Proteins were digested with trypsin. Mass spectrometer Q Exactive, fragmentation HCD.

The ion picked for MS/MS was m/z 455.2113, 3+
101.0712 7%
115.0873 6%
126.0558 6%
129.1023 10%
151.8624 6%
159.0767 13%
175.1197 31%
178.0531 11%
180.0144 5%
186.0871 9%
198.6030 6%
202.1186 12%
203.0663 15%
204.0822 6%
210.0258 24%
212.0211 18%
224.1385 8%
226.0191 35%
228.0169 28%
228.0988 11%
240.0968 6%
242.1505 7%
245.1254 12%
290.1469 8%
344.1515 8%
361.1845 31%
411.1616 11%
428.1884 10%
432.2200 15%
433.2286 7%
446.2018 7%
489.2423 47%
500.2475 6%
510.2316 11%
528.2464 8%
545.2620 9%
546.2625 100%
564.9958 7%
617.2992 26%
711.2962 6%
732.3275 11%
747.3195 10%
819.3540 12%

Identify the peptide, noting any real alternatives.
SR[+0.9840]GGSVSDAGGAADR
Match confidence: 0.90
Could also be: none in contention

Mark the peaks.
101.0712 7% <?>
115.0873 6% <?>
126.0558 6% <?>
129.1023 10% <?>
151.8624 6% <?>
159.0767 13% <?>
175.1197 31% <y1>
178.0531 11% <?>
180.0144 5% <?>
186.0871 9% <int AGG>
198.6030 6% <?>
202.1186 12% <?>
203.0663 15% <int SD>
204.0822 6% <?>
210.0258 24% <?>
212.0211 18% <?>
224.1385 8% <?>
226.0191 35% <?>
228.0169 28% <?>
228.0988 11% <b2-NH3>
240.0968 6% <?>
242.1505 7% <?>
245.1254 12% <b2>
290.1469 8% <y2>
344.1515 8% <y3-NH3>
361.1845 31% <y3>
411.1616 11% <?>
428.1884 10% <b5-H2O>
432.2200 15% <y4>
433.2286 7% <?>
446.2018 7% <b5>
489.2423 47% <y5>
500.2475 6% <?>
510.2316 11% <?>
528.2464 8% <b6-NH3>
545.2620 9% <b6>
546.2625 100% <y6>
564.9958 7% <?>
617.2992 26% <y7>
711.2962 6% <?>
732.3275 11% <y8>
747.3195 10% <b8>
819.3540 12% <y9>

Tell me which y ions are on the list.
y1, y2, y3, y4, y5, y6, y7, y8 and y9.

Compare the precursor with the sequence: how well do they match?
Calc. m/z 455.2114, error -0.2 ppm.